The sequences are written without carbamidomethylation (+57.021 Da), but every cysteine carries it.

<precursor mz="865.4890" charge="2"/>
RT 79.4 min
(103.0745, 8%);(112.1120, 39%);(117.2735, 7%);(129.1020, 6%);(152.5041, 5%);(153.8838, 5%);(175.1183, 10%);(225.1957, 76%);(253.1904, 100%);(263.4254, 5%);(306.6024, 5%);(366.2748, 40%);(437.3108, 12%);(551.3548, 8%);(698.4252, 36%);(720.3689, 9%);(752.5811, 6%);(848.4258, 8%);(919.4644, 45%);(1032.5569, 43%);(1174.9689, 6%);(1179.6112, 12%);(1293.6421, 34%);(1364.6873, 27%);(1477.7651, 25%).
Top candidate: [+26.0157]-ILLANFLAQTEALMR
Chance of being right: 0.90
Calculated mass: 1728.9597 Da
Backbone bonds with an ion: 9 of 14
Protein match: Glucose-6-phosphate isomerase (GPI, P06744)
Position in protein: 424-438
Precursor neutral mass: 1728.963 Da
Residues whose order the peaks leave open: I1-L2, T10-M14
What each peak is: 112.1120 a1+ | 175.1183 y1+ | 225.1957 a2+ | 253.1904 b2+ | 366.2748 b3+ | 437.3108 b4+ | 551.3548 b5+ | 698.4252 b6+ | 720.3689 y6+ | 848.4258 y7+ | 919.4644 y8+ | 1032.5569 y9+ | 1179.6112 y10+ | 1293.6421 y11+ | 1364.6873 y12+ | 1477.7651 y13+

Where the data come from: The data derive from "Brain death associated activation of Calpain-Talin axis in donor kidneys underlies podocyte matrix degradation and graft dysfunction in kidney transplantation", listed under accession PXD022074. Sample origin: Homo sapiens. Sample details: run type: fraction series; material: kidney cortex biopsy, pooled; fraction: gel slice 13. The digestion used trypsin. The experiment used Q Exactive HF as its mass spectrometer.